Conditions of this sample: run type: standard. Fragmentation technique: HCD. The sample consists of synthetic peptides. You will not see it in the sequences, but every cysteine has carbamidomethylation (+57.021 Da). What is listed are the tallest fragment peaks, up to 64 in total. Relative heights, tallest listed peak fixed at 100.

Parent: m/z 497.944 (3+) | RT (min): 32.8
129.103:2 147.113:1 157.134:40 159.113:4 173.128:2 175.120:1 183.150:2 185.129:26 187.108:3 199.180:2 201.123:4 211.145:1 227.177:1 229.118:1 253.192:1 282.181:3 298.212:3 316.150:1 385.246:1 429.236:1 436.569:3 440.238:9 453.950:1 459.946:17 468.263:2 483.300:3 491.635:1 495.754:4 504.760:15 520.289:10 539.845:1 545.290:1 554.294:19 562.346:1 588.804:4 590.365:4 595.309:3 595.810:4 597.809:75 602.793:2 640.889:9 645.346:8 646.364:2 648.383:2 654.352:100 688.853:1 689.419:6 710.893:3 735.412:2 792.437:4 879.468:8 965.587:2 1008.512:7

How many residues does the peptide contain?
Its length is 14 residues.

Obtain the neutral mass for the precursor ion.
The m/z less the proton mass (1.00728), all multiplied by 3, is 1490.810 Da.

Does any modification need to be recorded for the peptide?
Nope.

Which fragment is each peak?
157.13: a2+ | 159.11: internal SV-CO | 173.13: internal LS-CO | 175.12: y1+ | 185.13: b2+ | 187.11: internal SV | 199.18: internal LL-CO | 201.12: internal LS | 227.18: internal LL | 229.12: internal VE | 298.21: b3+ | 316.15: internal SVE | 385.25: b4+ | 429.24: internal LSVE | 436.57: y12+++ | 440.24: y8++ | 495.75: y9-H2O++ | 504.76: y9++ | 520.29: y4+ | 545.29: y10-H2O++ | 554.29: y10++ | 588.80: y11-H2O++ | 597.81: y11++ | 645.35: y12-H2O++ | 648.38: y5+ | 654.35: y12++ | 710.89: y13++ | 735.41: y6+ | 792.44: y7+ | 879.47: y8+ | 1008.51: y9+

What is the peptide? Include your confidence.
ALLSVESGSKPFTR, probability 99%